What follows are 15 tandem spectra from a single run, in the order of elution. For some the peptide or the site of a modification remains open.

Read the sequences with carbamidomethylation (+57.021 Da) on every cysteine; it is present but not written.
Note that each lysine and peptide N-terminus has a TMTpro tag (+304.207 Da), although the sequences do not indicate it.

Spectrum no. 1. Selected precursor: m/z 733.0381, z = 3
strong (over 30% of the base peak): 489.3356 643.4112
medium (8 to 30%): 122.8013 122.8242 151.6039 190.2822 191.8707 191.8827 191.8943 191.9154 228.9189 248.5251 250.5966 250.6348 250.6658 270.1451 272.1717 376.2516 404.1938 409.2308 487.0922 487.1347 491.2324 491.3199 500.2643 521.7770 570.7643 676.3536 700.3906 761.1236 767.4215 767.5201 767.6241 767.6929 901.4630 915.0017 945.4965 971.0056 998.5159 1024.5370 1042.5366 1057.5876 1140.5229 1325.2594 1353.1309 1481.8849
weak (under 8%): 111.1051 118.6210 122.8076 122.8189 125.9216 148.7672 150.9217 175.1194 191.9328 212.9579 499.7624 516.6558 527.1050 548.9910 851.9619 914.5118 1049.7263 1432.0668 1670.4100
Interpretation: ALPGPSTQPPATPTS[Phospho]PHR via the M+1 peak (confidence 40%) / ALPGPSTQ[Deamidated]PPAT[Phospho]PTSPHR (confidence 35%) / ALPGPSTQPPAT[Phospho]PTSPHR via the M+1 peak (confidence 5%) / something else (confidence 20%)
Identified fragments, taking the likeliest candidate: 175.1194 = y1, 270.1451 = internal PAT, 376.2516 = b1, 409.2308 = y3, 489.3356 = b2, 521.7770 = y10-H3PO4++, 570.7643 = y10++, 643.4112 = b4, 676.3536 = y6-H3PO4, 945.4965 = y9-H3PO4, 1042.5366 = y10-H3PO4, 1140.5229 = y10

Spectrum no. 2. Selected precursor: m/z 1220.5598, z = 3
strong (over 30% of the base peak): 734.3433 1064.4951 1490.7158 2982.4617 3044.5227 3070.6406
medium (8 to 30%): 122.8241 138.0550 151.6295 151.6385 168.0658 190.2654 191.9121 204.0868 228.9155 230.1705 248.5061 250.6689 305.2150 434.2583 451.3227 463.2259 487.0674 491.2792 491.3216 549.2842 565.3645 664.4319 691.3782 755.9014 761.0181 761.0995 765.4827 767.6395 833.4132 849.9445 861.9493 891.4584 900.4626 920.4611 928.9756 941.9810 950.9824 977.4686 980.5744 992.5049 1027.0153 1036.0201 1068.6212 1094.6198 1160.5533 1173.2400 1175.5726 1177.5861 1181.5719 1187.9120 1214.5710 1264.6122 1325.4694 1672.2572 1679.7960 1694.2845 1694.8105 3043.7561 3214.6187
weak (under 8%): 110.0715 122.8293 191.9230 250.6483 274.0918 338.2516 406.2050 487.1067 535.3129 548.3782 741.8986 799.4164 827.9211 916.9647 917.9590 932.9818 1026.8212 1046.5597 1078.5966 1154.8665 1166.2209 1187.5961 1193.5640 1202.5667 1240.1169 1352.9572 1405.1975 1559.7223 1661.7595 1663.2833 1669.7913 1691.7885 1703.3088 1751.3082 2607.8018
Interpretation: S[Phospho]STQM[Oxidation]NSYSDSGYQEAGSFHNSQTVNK via the M+1 peak (confidence 25%) / SS[Phospho]TQM[Oxidation]NSYSDSGYQEAGSFHNSQTVNK via the M+1 peak (confidence 20%) / SST[Phospho]QM[Oxidation]NSYSDSGYQEAGSFHNSQTVNK via the M+1 peak (confidence 15%) / SSTQM[Oxidation]NS[Phospho]YSDSGYQEAGSFHNSQTVNK via the M+1 peak (confidence 10%) / something else (confidence 30%)
These differ only in where the modification sits.
Identified fragments, taking the likeliest candidate: 110.0715 = Imm-H, 305.2150 = intact tag, 451.3227 = y1, 565.3645 = y2, 664.4319 = y3, 765.4827 = y4, 861.9493 = y13++, 916.9647 = y14-H2O++, 980.5744 = y6, 1027.0153 = y16-H2O++, 1036.0201 = y16++, 1094.6198 = y7

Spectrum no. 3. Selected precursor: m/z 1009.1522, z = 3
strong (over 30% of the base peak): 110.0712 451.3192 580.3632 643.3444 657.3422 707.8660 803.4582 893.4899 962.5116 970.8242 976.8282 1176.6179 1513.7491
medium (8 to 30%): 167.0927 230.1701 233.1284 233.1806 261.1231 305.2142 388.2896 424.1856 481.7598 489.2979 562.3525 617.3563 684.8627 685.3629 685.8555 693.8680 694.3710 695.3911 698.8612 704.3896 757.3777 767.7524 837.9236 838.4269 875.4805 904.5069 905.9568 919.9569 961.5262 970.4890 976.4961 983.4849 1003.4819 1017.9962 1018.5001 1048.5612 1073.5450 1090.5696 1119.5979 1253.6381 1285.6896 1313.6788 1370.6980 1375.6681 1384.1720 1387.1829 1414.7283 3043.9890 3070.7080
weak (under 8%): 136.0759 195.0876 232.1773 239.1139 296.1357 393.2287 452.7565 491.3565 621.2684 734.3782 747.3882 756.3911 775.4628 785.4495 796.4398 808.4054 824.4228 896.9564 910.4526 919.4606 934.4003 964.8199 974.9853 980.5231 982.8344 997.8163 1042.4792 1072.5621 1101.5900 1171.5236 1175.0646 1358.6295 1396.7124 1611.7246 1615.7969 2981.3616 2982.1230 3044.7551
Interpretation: PSQSVTGSAGHTPYYQS[Phospho]PTDEK (confidence 99%)
Identified fragments: 110.0712 = Imm-H, 136.0759 = Imm-Y, 167.0927 = internal GH-CO, 195.0876 = internal GH, 233.1284 = internal PY-CO, 239.1139 = internal HT, 261.1231 = internal PY, 296.1357 = internal GHT, 305.2142 = intact tag, 424.1856 = internal PYY, 451.3192 = y1, 481.7598 = y6-H3PO4++, 489.2979 = b2, 562.3525 = y2-H2O, 580.3632 = y2, 617.3563 = b3, 657.3422 = b11++, 695.3911 = y3, 698.8612 = b12-H2O++, 704.3896 = b4, 707.8660 = b12++, 747.3882 = b13-H2O++, 756.3911 = b13++, 757.3777 = y10-H3PO4++, 775.4628 = a5, 785.4495 = b5-H2O, 796.4398 = y4, 803.4582 = b5, 837.9236 = b14++, 838.4269 = b14++ M+1, 875.4805 = y5-H2O, 893.4899 = y5, 904.5069 = b6, 910.4526 = b15-H2O++, 919.4606 = b15++, 919.9569 = b15++ M+1, 961.5262 = b7, 962.5116 = y6-H3PO4, 976.4961 = precursor-H3PO4+++, 976.8282 = precursor-H3PO4+++ M+1, 983.4849 = b16++, 1003.4819 = precursor-NH3+++, 1017.9962 = b17-H3PO4++, 1018.5001 = b17-H3PO4++ M+1, 1042.4792 = y6-H2O, 1048.5612 = b8, 1090.5696 = y7-H3PO4, 1101.5900 = b9-H2O, 1119.5979 = b9, 1171.5236 = y7-NH3, 1176.6179 = b10, 1253.6381 = y8-H3PO4, 1285.6896 = a11, 1313.6788 = b11, 1396.7124 = b12-H2O, 1414.7283 = b12, 1513.7491 = y10-H3PO4, 1611.7246 = y10

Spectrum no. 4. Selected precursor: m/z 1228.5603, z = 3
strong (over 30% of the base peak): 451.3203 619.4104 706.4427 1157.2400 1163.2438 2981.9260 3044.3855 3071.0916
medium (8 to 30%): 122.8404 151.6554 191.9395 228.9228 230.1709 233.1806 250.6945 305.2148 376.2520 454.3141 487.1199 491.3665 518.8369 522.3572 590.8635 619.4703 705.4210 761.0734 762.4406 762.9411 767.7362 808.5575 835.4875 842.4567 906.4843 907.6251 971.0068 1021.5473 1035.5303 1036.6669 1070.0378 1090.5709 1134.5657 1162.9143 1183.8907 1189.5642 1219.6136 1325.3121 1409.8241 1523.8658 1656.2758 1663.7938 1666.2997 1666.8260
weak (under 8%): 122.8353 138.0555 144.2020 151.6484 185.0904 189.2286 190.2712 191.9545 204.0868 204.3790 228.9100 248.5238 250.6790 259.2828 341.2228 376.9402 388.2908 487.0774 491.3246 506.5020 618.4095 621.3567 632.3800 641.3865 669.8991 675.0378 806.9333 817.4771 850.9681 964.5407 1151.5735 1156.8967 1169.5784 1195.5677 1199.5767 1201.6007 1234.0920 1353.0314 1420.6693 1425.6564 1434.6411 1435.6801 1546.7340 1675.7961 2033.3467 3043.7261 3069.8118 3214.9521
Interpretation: AKVEGSTGANCQEES[Phospho]EES[Phospho]GEESPAK via the M+1 peak (confidence 99%)
Identified fragments: 305.2148 = intact tag, 376.2520 = b1, 451.3203 = y1, 454.3141 = b3++, 518.8369 = b4++, 522.3572 = y2, 590.8635 = b6++, 619.4104 = y3, 632.3800 = b7-H2O++, 641.3865 = b7++, 669.8991 = b8++, 705.4210 = b9++, 706.4427 = y4, 762.4406 = b10++, 762.9411 = b10++ M+1, 808.5575 = b2, 817.4771 = y5-H2O, 835.4875 = y5, 842.4567 = b11++, 906.4843 = b12++, 907.6251 = b3, 971.0068 = b13++, 1021.5473 = y7, 1035.5303 = b14++, 1036.6669 = b4, 1070.0378 = b15-H3PO4++, 1090.5709 = y8-H3PO4, 1134.5657 = b16-H3PO4++, 1195.5677 = precursor-H3PO4+++, 1219.6136 = y9-H3PO4, 1409.8241 = b9, 1523.8658 = b10

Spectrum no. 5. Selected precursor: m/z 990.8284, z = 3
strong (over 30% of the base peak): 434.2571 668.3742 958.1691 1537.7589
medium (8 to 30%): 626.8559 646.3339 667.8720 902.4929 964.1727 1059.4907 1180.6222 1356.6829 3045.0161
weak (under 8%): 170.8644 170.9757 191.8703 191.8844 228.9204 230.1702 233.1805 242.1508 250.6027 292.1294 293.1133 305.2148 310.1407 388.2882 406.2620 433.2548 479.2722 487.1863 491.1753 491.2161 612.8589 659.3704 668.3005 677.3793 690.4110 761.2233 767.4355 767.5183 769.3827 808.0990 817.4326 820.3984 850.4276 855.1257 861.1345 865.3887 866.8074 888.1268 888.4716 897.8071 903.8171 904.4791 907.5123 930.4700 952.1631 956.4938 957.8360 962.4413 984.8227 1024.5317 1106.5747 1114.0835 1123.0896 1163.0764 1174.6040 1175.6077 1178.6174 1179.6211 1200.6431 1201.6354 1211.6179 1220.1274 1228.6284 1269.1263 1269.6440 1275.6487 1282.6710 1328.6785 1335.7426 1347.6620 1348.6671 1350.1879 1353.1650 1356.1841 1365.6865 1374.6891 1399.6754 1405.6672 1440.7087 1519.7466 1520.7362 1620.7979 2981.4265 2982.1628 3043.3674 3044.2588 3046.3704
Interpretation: EPDSSKT[Phospho]PPQRPPPQGGPGQPQ (confidence 75%) / something else (confidence 25%)
Identified fragments: 305.2148 = intact tag, 406.2620 = a1, 434.2571 = b1, 479.2722 = internal PPQR, 626.8559 = b6++, 646.3339 = b3, 668.3742 = b7-H3PO4++, 769.3827 = y15++, 820.3984 = b5, 907.5123 = b11-H3PO4++, 956.4938 = b11++, 958.1691 = precursor-H3PO4+++, 984.8227 = precursor-H2O+++, 1114.0835 = y19-H3PO4++, 1163.0764 = y19++, 1211.6179 = y20-H2O++, 1220.1274 = y21-H3PO4++, 1269.1263 = y21++, 1335.7426 = b7-H3PO4, 1440.7087 = y14, 1520.7362 = y15-NH3, 1537.7589 = y15, 1620.7979 = y16-H3PO4

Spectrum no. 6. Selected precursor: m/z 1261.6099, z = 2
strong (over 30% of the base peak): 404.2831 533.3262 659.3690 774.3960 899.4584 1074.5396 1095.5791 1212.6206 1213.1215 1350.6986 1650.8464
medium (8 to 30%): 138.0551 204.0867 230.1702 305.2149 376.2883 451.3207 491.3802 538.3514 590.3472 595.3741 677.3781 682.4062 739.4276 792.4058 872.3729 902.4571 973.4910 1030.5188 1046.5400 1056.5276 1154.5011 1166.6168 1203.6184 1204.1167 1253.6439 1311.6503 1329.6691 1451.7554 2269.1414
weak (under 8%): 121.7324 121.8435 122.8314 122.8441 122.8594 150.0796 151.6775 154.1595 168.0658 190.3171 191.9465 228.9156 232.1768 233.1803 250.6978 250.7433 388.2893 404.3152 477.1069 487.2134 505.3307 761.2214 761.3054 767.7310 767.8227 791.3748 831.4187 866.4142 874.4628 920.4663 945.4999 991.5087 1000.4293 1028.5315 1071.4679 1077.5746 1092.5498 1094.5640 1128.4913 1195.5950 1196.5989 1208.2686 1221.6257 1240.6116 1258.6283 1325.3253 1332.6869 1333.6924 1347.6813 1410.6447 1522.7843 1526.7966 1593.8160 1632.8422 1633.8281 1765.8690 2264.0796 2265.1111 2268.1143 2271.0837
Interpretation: VEGS[Phospho]N[Deamidated]GAATPSAPVCGSGSK (confidence 90%)
Identified fragments: 305.2149 = intact tag, 376.2883 = a1, 404.2831 = b1, 451.3207 = y1, 505.3307 = a2, 533.3262 = b2, 538.3514 = y2, 590.3472 = b3, 595.3741 = y3, 659.3690 = b4-H3PO4, 682.4062 = y4, 739.4276 = y5, 774.3960 = b5-H3PO4, 831.4187 = b6-H3PO4, 872.3729 = b5, 899.4584 = y6, 902.4571 = b7-H3PO4, 973.4910 = b8-H3PO4, 1000.4293 = b7, 1071.4679 = b8, 1074.5396 = b9-H3PO4, 1077.5746 = y8-H2O, 1095.5791 = y8, 1154.5011 = b9-H2O, 1166.6168 = y9, 1212.6206 = precursor-H3PO4++, 1213.1215 = precursor-H3PO4++ M+1, 1253.6439 = y10, 1258.6283 = b11-H3PO4, 1329.6691 = b12-H3PO4, 1332.6869 = y11-H2O, 1333.6924 = y11-H2O M+1, 1350.6986 = y11, 1451.7554 = y12, 1522.7843 = y13, 1593.8160 = y14, 1632.8422 = y15-H2O, 1633.8281 = y15-NH3, 1650.8464 = y15, 1765.8690 = y16

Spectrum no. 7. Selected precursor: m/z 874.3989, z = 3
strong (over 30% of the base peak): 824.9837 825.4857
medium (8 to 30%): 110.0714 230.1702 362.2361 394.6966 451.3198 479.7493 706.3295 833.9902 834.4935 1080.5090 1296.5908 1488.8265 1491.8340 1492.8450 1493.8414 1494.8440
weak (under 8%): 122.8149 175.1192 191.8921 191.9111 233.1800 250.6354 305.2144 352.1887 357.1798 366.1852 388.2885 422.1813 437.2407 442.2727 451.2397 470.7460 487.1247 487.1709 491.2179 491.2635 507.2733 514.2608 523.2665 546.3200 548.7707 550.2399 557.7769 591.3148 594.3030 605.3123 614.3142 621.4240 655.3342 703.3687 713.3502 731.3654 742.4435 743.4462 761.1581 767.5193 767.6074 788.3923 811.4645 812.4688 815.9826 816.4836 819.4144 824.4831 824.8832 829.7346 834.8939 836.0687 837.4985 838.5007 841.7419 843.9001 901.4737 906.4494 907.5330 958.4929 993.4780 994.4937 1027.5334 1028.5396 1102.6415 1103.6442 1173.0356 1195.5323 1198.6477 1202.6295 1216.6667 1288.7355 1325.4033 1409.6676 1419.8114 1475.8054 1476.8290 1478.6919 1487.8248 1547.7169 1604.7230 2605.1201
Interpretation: SDSHGLGSS[Phospho]LTDSSSLGVGASCR (confidence 60%) / SDSHGLGS[Phospho]SLTDSSSLGVGASCR (confidence 35%)
These differ only in where the modification sits.
Identified fragments, taking the likeliest candidate: 110.0714 = Imm-H, 175.1192 = y1, 305.2144 = intact tag, 357.1798 = b4-H2O++, 366.1852 = b4++, 394.6966 = b5++, 422.1813 = y3, 451.2397 = b6++, 470.7460 = b7-H2O++, 479.7493 = b7++, 507.2733 = b2, 514.2608 = b8-H2O++, 523.2665 = b8++, 550.2399 = y5, 557.7769 = b9-H3PO4++, 594.3030 = b3, 614.3142 = b10-H3PO4++, 703.3687 = a4, 706.3295 = y7, 713.3502 = b4-H2O, 731.3654 = b4, 788.3923 = b5, 819.4144 = y8, 841.7419 = precursor-H3PO4+++, 901.4737 = b6, 906.4494 = y9, 958.4929 = b7, 993.4780 = y10, 1080.5090 = y11, 1195.5323 = y12, 1296.5908 = y13, 1409.6676 = y14, 1478.6919 = y15-H3PO4

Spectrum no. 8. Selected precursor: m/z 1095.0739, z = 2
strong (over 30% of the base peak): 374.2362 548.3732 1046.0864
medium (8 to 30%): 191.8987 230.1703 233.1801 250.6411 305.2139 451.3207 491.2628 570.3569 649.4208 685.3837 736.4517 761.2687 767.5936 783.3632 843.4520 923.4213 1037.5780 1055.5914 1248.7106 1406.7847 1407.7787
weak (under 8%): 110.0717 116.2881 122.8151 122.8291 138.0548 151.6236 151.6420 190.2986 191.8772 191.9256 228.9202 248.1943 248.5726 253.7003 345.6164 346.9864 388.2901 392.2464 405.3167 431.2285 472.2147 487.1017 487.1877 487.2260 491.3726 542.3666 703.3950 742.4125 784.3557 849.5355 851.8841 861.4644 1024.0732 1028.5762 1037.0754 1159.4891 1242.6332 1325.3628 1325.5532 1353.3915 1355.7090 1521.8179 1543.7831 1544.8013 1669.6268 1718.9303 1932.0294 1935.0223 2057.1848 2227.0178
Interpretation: S[Phospho]PVN[Deamidated]GTPSSQLSTPK (confidence 90%)
Identified fragments: 305.2139 = intact tag, 451.3207 = y1, 472.2147 = b1, 548.3732 = y2, 570.3569 = b3-H3PO4, 649.4208 = y3, 685.3837 = b4-H3PO4, 736.4517 = y4, 742.4125 = b5-H3PO4, 783.3632 = b4, 843.4520 = b6-H3PO4, 849.5355 = y5, 923.4213 = b6-H2O, 1046.0864 = precursor-H3PO4++, 1242.6332 = b10-H3PO4, 1248.7106 = y9, 1355.7090 = b11-H3PO4, 1406.7847 = y11, 1407.7787 = y11 M+1, 1521.8179 = y12, 1543.7831 = b13-H3PO4

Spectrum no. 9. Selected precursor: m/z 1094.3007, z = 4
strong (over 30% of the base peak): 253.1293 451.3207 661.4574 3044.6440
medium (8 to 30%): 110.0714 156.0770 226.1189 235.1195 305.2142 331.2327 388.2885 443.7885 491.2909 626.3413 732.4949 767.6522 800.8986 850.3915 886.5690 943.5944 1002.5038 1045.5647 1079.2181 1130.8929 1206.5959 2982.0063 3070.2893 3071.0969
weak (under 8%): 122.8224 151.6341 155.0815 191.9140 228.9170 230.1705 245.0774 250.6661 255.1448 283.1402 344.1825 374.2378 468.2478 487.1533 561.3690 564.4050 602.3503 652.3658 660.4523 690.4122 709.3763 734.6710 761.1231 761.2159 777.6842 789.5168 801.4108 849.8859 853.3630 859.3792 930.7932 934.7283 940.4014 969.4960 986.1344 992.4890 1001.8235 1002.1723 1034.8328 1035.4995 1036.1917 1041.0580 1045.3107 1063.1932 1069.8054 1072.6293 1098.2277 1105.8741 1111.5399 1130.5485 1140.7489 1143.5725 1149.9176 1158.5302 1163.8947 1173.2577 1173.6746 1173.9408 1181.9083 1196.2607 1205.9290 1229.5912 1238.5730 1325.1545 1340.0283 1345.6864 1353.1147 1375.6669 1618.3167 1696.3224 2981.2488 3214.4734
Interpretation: S[Phospho]LDGAAAAESTDRS[Phospho]PRPTSAPAIAQSQVTEGPGAPIK via the M+1 peak (confidence 80%) / something else (confidence 20%)
Identified fragments: 226.1189 = internal PGA, 283.1402 = internal GPGA, 305.2142 = intact tag, 331.2327 = y3++, 443.7885 = y6++, 451.3207 = y1, 564.4050 = y2, 602.3503 = b3-H3PO4, 661.4574 = y3, 732.4949 = y4, 789.5168 = y5, 849.8859 = b14-H3PO4++, 850.3915 = b14-H3PO4++ M+1, 886.5690 = y6, 943.5944 = y7, 1072.6293 = y8, 1173.6746 = y9, 1375.6669 = b12-H3PO4

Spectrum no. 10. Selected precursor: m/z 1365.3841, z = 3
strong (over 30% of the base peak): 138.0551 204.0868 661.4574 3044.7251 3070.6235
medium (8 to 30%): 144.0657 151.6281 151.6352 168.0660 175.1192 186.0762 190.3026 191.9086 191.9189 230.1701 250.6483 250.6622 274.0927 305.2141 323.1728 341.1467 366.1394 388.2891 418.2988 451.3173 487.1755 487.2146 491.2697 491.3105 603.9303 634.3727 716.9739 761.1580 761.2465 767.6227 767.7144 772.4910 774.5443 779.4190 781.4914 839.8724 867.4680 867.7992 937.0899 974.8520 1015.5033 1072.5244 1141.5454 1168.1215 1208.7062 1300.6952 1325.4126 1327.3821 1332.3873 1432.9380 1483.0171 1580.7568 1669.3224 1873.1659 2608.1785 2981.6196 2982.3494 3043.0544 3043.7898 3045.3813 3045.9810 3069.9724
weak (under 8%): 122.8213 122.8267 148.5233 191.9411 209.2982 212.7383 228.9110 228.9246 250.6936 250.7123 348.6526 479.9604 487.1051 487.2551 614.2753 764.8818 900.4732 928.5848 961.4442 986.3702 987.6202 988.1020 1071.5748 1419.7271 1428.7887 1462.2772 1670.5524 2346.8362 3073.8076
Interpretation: IT[Phospho]N[Deamidated]HEDGSPVNEPNETTPLTEPEKLPLK via the M+1 peak (confidence 70%) / ITNHEDGSPVNEPNETT[Phospho]PLTEPEKLPLK via the M+2 peak (confidence 10%) / IT[Phospho]NHEDGSPVN[Deamidated]EPNETTPLTEPEKLPLK via the M+1 peak (confidence 5%) / something else (confidence 15%)
Identified fragments, taking the likeliest candidate: 305.2141 = intact tag, 341.1467 = internal NEP, 418.2988 = b1, 451.3173 = y1, 603.9303 = y5++, 661.4574 = y3, 716.9739 = y7++, 772.4910 = y8-H2O++, 774.5443 = y4, 781.4914 = y8++, 839.8724 = b12++, 928.5848 = y11-NH3++, 937.0899 = y11++, 987.6202 = y12++, 1141.5454 = b8-H3PO4, 1332.3873 = precursor-H3PO4+++, 1432.9380 = y7, 1580.7568 = b12-H3PO4, 1873.1659 = y11, 2981.6196 = y22-NH3

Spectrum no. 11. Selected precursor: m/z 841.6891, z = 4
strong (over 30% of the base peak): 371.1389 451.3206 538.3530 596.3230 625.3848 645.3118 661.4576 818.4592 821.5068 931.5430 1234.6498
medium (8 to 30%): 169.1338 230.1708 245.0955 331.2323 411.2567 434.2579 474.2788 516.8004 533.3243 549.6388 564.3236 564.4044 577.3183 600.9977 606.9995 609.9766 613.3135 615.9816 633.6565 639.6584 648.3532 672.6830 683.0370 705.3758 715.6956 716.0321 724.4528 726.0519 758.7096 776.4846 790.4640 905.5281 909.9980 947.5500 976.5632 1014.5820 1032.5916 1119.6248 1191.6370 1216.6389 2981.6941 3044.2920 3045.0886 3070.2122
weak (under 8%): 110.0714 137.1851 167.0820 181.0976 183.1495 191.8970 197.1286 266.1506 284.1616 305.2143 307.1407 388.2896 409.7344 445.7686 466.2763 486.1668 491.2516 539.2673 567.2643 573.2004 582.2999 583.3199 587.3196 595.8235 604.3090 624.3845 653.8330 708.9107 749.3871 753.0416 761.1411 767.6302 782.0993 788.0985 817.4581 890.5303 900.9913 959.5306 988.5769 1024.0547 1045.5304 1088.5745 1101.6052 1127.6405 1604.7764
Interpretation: KLSGDS[Phospho]THTETAVEELAEDPLK via the M+1 peak (confidence 50%) / KLS[Phospho]GDSTHTETAVEELAEDPLK via the M+1 peak (confidence 30%) / KLSGDST[Phospho]HTETAVEELAEDPLK via the M+1 peak (confidence 15%)
These differ only in where the modification sits.
Identified fragments, taking the likeliest candidate: 110.0714 = Imm-H, 305.2143 = intact tag, 331.2323 = y3++, 451.3206 = y1, 564.4044 = y2, 582.2999 = b10+++, 615.9816 = b11+++, 639.6584 = b12+++, 661.4576 = y3, 672.6830 = b13+++, 708.9107 = b8-H3PO4++, 715.6956 = b14+++, 716.0321 = b14+++ M+1, 749.3871 = b8-NH3++, 758.7096 = b15+++, 776.4846 = y4, 905.5281 = y5, 909.9980 = b12-H3PO4++, 959.5306 = y6-NH3, 976.5632 = y6, 1024.0547 = b14-H3PO4++, 1088.5745 = b15-H3PO4++

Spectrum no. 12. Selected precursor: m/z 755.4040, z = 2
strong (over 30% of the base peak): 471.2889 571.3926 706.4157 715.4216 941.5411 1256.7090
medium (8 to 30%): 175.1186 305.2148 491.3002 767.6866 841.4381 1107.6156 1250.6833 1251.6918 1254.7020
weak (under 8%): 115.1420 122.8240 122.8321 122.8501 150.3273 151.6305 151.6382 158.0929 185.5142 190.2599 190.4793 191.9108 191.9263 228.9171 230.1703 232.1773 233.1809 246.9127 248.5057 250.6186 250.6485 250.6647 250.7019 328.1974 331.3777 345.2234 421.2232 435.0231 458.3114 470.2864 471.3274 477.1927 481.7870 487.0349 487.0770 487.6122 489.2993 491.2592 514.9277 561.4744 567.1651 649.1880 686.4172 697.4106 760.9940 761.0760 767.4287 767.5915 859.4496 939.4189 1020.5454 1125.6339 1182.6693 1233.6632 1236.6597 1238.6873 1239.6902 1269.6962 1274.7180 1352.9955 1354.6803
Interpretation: PS[Phospho]PSADLLGLR (confidence 98%)
Identified fragments: 158.0929 = y1-NH3, 175.1186 = y1, 305.2148 = intact tag, 328.1974 = y3-NH3, 345.2234 = y3, 458.3114 = y4, 471.2889 = b2-H3PO4, 571.3926 = y5, 686.4172 = y6, 706.4157 = precursor-H3PO4++, 841.4381 = b6-H3PO4, 939.4189 = b6, 941.5411 = y9

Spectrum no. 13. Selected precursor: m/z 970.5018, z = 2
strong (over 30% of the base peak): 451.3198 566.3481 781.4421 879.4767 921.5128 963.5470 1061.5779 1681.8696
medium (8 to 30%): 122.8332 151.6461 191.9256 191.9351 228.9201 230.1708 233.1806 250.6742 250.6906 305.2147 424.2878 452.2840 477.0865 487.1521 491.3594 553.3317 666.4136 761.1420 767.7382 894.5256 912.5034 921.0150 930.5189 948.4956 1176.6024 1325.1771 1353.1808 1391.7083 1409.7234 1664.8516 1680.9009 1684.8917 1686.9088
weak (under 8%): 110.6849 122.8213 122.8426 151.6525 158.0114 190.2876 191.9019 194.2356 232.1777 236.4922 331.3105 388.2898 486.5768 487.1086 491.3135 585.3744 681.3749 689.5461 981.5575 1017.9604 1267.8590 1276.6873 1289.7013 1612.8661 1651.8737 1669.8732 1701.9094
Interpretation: FTLDLS[Phospho]PTDDK (confidence 98%)
Identified fragments: 305.2147 = intact tag, 424.2878 = a1, 451.3198 = y1, 452.2840 = b1, 553.3317 = b2, 566.3481 = y2, 666.4136 = b3, 681.3749 = y3, 781.4421 = b4, 879.4767 = y5, 894.5256 = b5, 921.5128 = precursor-H3PO4++, 948.4956 = y6-H3PO4, 963.5470 = b6-H3PO4, 1061.5779 = y7-H3PO4, 1176.6024 = y8-H3PO4, 1276.6873 = b9-H3PO4, 1289.7013 = y9-H3PO4, 1391.7083 = b10-H3PO4

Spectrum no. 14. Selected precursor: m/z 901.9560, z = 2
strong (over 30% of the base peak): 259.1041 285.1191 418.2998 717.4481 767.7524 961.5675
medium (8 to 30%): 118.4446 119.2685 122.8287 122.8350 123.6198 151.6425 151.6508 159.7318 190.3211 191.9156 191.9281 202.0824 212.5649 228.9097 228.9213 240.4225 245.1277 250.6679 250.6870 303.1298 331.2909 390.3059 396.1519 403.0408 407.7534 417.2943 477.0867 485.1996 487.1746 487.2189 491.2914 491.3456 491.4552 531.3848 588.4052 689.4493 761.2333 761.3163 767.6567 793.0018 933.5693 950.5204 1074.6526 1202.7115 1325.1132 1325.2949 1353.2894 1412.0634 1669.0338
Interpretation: IIGEPFLQAETS[Phospho]N (confidence 95%)
Identified fragments: 202.0824 = y2-H3PO4, 303.1298 = y3-H3PO4, 390.3059 = a1, 418.2998 = b1, 531.3848 = b2, 588.4052 = b3, 689.4493 = a4, 717.4481 = b4, 933.5693 = a6, 961.5675 = b6, 1074.6526 = b7, 1202.7115 = b8

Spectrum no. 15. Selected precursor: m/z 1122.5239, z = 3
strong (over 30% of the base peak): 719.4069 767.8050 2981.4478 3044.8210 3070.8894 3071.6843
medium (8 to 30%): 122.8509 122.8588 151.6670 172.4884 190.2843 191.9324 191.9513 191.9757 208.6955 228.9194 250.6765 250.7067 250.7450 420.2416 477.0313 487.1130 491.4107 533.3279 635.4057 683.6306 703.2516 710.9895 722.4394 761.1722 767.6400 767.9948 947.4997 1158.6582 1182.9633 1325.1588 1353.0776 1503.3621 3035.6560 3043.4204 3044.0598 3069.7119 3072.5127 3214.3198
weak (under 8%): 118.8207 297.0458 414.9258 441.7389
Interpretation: DLWPMVS[Phospho]PEDTQSLSFS[Phospho]EESPSK via the M+1 peak (confidence 30%) / DLWPMVS[Phospho]PEDTQSLS[Phospho]FSEESPSK via the M+1 peak (confidence 20%) / DLWPMVS[Phospho]PEDTQS[Phospho]LSFSEESPSK via the M+1 peak (confidence 15%) / DLWPMVS[Phospho]PEDT[Phospho]QSLSFSEESPSK via the M+1 peak (confidence 5%) / something else (confidence 30%)
These differ only in where the modification sits.
Identified fragments, taking the likeliest candidate: 420.2416 = b1, 533.3279 = b2, 635.4057 = y3, 719.4069 = b3, 722.4394 = y4, 947.4997 = b5

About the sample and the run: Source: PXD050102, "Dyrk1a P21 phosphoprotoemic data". The sample was prepared from Mus musculus. The study characterises knock-in mice carrying a human autism-linked Dyrk1a frameshift mutation (I48K) and tests whether early chronic lithium treatment rescues their phenotypes. Whole-brain phospho-proteomes were compared between wild-type and mutant mice, vehicle- or lithium-treated, at postnatal day 21. Only two fraction runs are deposited, so each run likely holds several conditions. Sample conditions: material: whole brain; time: postnatal day 21; extract: phosphopeptide immunoaffinity enrichment. Digestion: trypsin. Acquisition details: instrument Orbitrap Fusion, fragmentation HCD.